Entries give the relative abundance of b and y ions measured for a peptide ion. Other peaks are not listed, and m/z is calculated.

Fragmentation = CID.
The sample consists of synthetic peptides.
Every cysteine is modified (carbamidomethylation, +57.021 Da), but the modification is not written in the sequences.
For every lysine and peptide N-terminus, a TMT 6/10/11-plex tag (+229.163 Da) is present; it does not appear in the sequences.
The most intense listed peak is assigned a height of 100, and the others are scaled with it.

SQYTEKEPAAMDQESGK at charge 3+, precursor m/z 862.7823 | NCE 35
- 905.4583/100.00 [b12++]
- 662.8611/79.00 [b7++]
- 777.4304/43.99 [y5]
- 746.9060/39.99 [b9++]
- 1262.6249/32.01 [y10]
- 782.4246/23.00 [b10++]
- 520.3292/21.00 [y3]
- 1034.0089/21.00 [b14++]
- 649.3718/18.01 [y4]
- 874.9663/16.00 [y12++]
- 892.4573/16.00 [y6]
- 598.3398/15.00 [b6++]
- 969.4876/13.00 [b13++]
- 1023.4978/13.00 [y7]
- 838.4144/12.00 [b5]
- 1094.5349/12.00 [y8]
- 847.9448/11.00 [b11++]
- 1071.5431/11.00 [y15++]
- 1324.7148/11.00 [b7]
- 990.0114/9.00 [y14++]
- 631.8160/7.00 [y10++]
- 711.3875/7.00 [b8++]
- 433.2972/6.00 [y2]
- 939.4876/6.00 [y13++]
- 1077.5249/6.00 [b15++]
- 445.2608/5.00 [b2]
- 1135.5724/5.00 [y16++]
- 376.2757/4.00 [y1]
- 608.3242/4.00 [b3]
- 709.3718/4.00 [b4]
- 1106.0356/3.00 [b16++]
- 1195.6724/3.00 [b6]
- 1391.6674/3.00 [y11]
- 317.2022/2.00 [b1]
- 1165.5720/2.00 [y9]
- 1809.9093/2.00 [b12]
- 1563.8419/1.00 [b10]

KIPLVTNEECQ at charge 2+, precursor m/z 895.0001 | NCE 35
- 821.9656/100.00 [b10++]
- 741.9503/74.02 [b9++]
- 700.5121/64.01 [b2]
- 587.4281/48.00 [b1]
- 677.4290/43.99 [b8++]
- 1009.7174/42.99 [b5]
- 1089.4882/38.99 [y9]
- 1482.8932/21.00 [b9]
- 612.9077/20.00 [b7++]
- 910.6490/20.00 [b4]
- 505.3623/14.00 [b5++]
- 1110.7651/13.00 [b6]
- 1353.8506/13.00 [b8]
- 555.8862/10.00 [b6++]
- 1224.8080/10.00 [b7]
- 780.2828/9.00 [y6]
- 307.1071/7.00 [y2]
- 1202.5721/7.00 [y10]
- 879.3513/6.00 [y7]
- 679.2352/3.00 [y5]
- 797.5649/3.00 [b3]
- 436.1497/2.00 [y3]
- 1642.9238/2.00 [b10]

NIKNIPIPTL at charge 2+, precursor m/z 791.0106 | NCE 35
- 626.4131/100.00 [b7++]
- 521.3447/30.00 [b5++]
- 1041.6821/16.00 [b5]
- 725.4633/11.00 [b9++]
- 569.8711/9.00 [b6++]
- 1251.8190/9.00 [b7]
- 330.2024/8.00 [y3]
- 928.5980/5.00 [b4]
- 540.3392/2.00 [y5]
- 653.4232/2.00 [y6]
- 674.9395/2.00 [b8++]
- 344.2131/1.00 [b1]

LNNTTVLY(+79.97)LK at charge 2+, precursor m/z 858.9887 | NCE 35
- 845.4735/100.00 [y4]
- 376.2757/98.00 [y1]
- 773.4355/95.02 [b5]
- 944.5419/83.98 [y5]
- 489.3598/74.02 [y2]
- 985.5880/73.00 [b7]
- 872.5039/71.00 [b6]
- 732.3895/68.99 [y3]
- 1341.7017/64.99 [b9]
- 1045.5896/62.01 [y6]
- 672.3878/48.00 [b4]
- 1228.6177/48.00 [b8]
- 1146.6373/46.00 [y7]
- 1374.7231/45.00 [y9]
- 571.3401/42.99 [b3]
- 343.2543/33.01 [b1]
- 457.2972/32.01 [b2]
- 1260.6802/29.00 [y8]
- 523.2985/3.00 [y6++]
- 687.8652/2.00 [y9++]

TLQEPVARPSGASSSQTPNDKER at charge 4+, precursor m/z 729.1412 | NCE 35
- 895.4475/100.00 [y15++]
- 913.4839/93.07 [b16++]
- 701.4031/77.78 [b4]
- 738.3873/63.87 [y19+++]
- 1127.0691/50.00 [b20++]
- 331.2179/48.61 [b1]
- 739.3759/40.28 [y11++]
- 861.7823/34.72 [y22+++]
- 562.8349/31.93 [b8++]
- 673.0135/22.22 [y17+++]
- 987.5421/18.05 [y6]
- 846.9211/16.66 [y14++]
- 494.2747/15.28 [y6++]
- 964.0078/15.28 [b17++]
- 572.3605/13.89 [b3]
- 805.9386/11.11 [b14++]
- 824.0876/11.11 [y21+++]
- 695.8598/9.72 [y10++]
- 803.4052/9.72 [y13++]
- 897.5243/9.72 [b6]
- 649.3345/8.33 [y16+++]
- 654.8773/8.33 [b10++]
- 661.4194/8.33 [y3]
- 683.3880/8.33 [b11++]
- 718.9066/8.33 [b12++]
- 774.8944/8.33 [y12++]
- 444.3019/6.95 [b2]
- 535.9392/6.95 [y13+++]
- 544.7985/6.95 [y7++]
- 597.3008/6.95 [y15+++]
- 781.4014/6.95 [y20+++]
- 1107.0773/6.95 [y19++]
- 611.3613/5.55 [b9++]
- 849.4547/5.55 [b15++]
- 1292.1698/5.55 [y22++]
- 968.5614/4.17 [b7]
- 1088.5897/4.17 [y7]
- 1171.5985/4.17 [y20++]
- 388.7268/2.78 [y4++]
- 464.2423/2.78 [y10+++]
- 652.3438/2.78 [y9++]
- 762.4226/2.78 [b13++]
- 798.4559/2.78 [b5]
- 890.4893/2.78 [y5]
- 1012.5341/2.78 [b18++]
- 1069.5555/2.78 [b19++]
- 516.9320/1.39 [y12+++]
- 1303.6804/1.39 [y9]

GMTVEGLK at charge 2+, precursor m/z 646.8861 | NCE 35
- 618.3483/100.00 [b4]
- 546.3813/74.02 [y3]
- 747.3909/62.01 [b5]
- 376.2757/39.99 [y1]
- 675.4238/38.99 [y4]
- 875.5400/32.01 [y6]
- 519.2798/30.00 [b3]
- 774.4922/28.00 [y5]
- 917.4964/27.00 [b7]
- 804.4123/23.00 [b6]
- 1006.5804/22.00 [y7]
- 287.1917/16.00 [b1]
- 418.2321/14.00 [b2]
- 489.3598/13.00 [y2]
- 503.7939/3.00 [y7++]
- 438.2736/2.00 [y6++]

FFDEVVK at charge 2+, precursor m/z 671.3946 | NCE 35
- 639.3340/100.00 [b3]
- 703.4551/27.00 [y4]
- 965.5505/11.00 [y6]
- 376.2757/10.00 [y1]
- 966.5134/10.00 [b6]
- 377.2386/8.00 [b1]
- 574.4125/8.00 [y3]
- 768.3766/8.00 [b4]
- 867.4450/8.00 [b5]
- 475.3441/7.00 [y2]
- 818.4821/6.00 [y5]
- 524.3070/5.00 [b2]

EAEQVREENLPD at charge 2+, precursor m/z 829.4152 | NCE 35
- 786.4195/100.00 [b5]
- 714.3701/17.00 [b10++]
- 657.8280/14.00 [b9++]
- 762.8964/6.00 [b11++]
- 536.2852/2.00 [b7++]
- 559.2925/2.00 [b3]
- 687.3511/2.00 [b4]
- 359.2128/1.00 [b1]
- 587.2672/1.00 [y5]
- 600.8065/1.00 [b8++]

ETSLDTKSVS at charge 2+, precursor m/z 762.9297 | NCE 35
- 775.4035/100.00 [b5]
- 617.3582/78.56 [b7++]
- 750.4559/75.00 [y5]
- 359.2128/32.15 [b1]
- 547.2925/21.42 [b3]
- 460.2605/17.86 [b2]
- 865.4828/16.08 [y6]
- 1166.6466/12.50 [y9]
- 649.4082/10.71 [y4]
- 660.3766/10.71 [b4]
- 710.4084/10.71 [b9++]
- 1065.5989/8.93 [y8]
- 876.4512/7.14 [b6]
- 978.5669/7.14 [y7]
- 433.2451/1.79 [y6++]

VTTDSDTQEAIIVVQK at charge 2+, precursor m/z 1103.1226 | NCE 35
- 646.3609/100.00 [b4]
- 848.4199/96.00 [b6]
- 603.4027/75.98 [y3]
- 1390.6899/70.02 [b11]
- 1357.8252/66.99 [y10]
- 815.5552/60.99 [y5]
- 1559.8842/60.99 [y12]
- 702.4711/56.01 [y4]
- 1503.7739/52.98 [b12]
- 1277.6058/52.00 [b10]
- 999.6764/41.99 [y7]
- 1206.5687/40.99 [b9]
- 1602.8424/39.99 [b13]
- 504.3343/37.99 [y2]
- 928.6393/26.00 [y6]
- 1077.5261/26.00 [b8]
- 1128.7190/22.00 [y8]
- 376.2757/21.00 [y1]
- 1701.9108/21.00 [b14]
- 949.4676/20.00 [b7]
- 1877.0065/20.00 [y15]
- 1256.7776/13.00 [y9]
- 1674.9111/11.00 [y13]
- 733.3929/10.00 [b5]
- 329.2386/9.00 [b1]
- 1472.8522/9.00 [y11]
- 1829.9694/9.00 [b15]
- 430.2863/8.00 [b2]
- 531.3340/8.00 [b3]
- 1775.9589/7.00 [y14]
- 628.8924/2.00 [y9++]
- 888.4830/2.00 [y14++]
- 679.4163/1.00 [y10++]
- 736.9297/1.00 [y11++]

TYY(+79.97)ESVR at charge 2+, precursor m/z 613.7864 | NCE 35
- 866.3535/100.00 [b4]
- 361.2194/91.02 [y3]
- 1052.4539/56.98 [b6]
- 896.3550/47.00 [y6]
- 953.3855/37.99 [b5]
- 175.1190/29.00 [y1]
- 274.1874/28.00 [y2]
- 331.2179/23.00 [b1]
- 494.2812/22.00 [b2]
- 737.3109/18.99 [b3]
- 733.2916/16.00 [y5]
- 490.2620/9.00 [y4]

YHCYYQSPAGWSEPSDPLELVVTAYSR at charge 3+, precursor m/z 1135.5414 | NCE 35
- 1546.8112/100.00 [y14]
- 1079.4623/84.08 [b16++]
- 1247.6995/81.84 [y11]
- 1087.5419/50.00 [y20++]
- 1249.0520/45.46 [b19++]
- 929.9064/40.92 [b13++]
- 728.8295/36.35 [b10++]
- 1231.5404/34.08 [b7]
- 821.8691/31.81 [b11++]
- 1404.6625/31.81 [b22++]
- 696.3675/29.54 [y6]
- 1144.5083/29.54 [b6]
- 700.3188/27.27 [b9++]
- 1305.5941/27.27 [b20++]
- 865.3851/25.00 [b12++]
- 908.5200/25.00 [y8]
- 597.2991/22.73 [y5]
- 795.4359/22.73 [y7]
- 1016.4498/22.73 [b5]
- 1039.0155/20.46 [y19++]
- 1355.1283/20.46 [b21++]
- 1762.8857/20.46 [y16]
- 1037.5626/18.18 [y9]
- 773.9092/15.91 [y14++]
- 1858.8057/15.91 [b13]
- 616.2738/13.64 [b7++]
- 853.3864/13.64 [b4]
- 974.9862/13.64 [y17++]
- 1021.9489/13.64 [b15++]
- 1399.6302/13.64 [b9]
- 1456.6517/13.64 [b10]
- 572.7578/11.36 [b6++]
- 690.3231/11.36 [b3]
- 1003.4969/11.36 [y18++]
- 1362.7263/11.36 [y12]
- 1490.7048/11.36 [b24++]
- 496.2514/9.09 [y4]
- 530.2924/9.09 [b2]
- 664.8002/9.09 [b8++]
- 978.4329/9.09 [b14++]
- 1184.5308/9.09 [b18++]
- 1615.7526/9.09 [b26++]
- 1675.8538/9.09 [y15]
- 425.2143/6.82 [y3]
- 725.3828/6.82 [y13++]
- 838.4305/6.82 [y15++]
- 881.9465/6.82 [y16++]
- 1150.6466/6.82 [y10]
- 1195.0872/6.82 [y22++]
- 1276.6188/6.82 [y23++]
- 1328.5931/6.82 [b8]
- 1449.7584/6.82 [y13]
- 1572.2366/6.82 [b25++]
- 1642.7310/6.82 [b11]
- 427.1968/4.54 [b4++]
- 508.7285/4.54 [b5++]
- 1358.1505/4.54 [y24++]
- 1438.1658/4.54 [y25++]
- 1455.1863/4.54 [b23++]
- 1506.6953/4.54 [y26++]
- 1729.7631/4.54 [b12]
- 393.2336/2.27 [b1]
- 519.2849/2.27 [y9++]
- 624.3533/2.27 [y11++]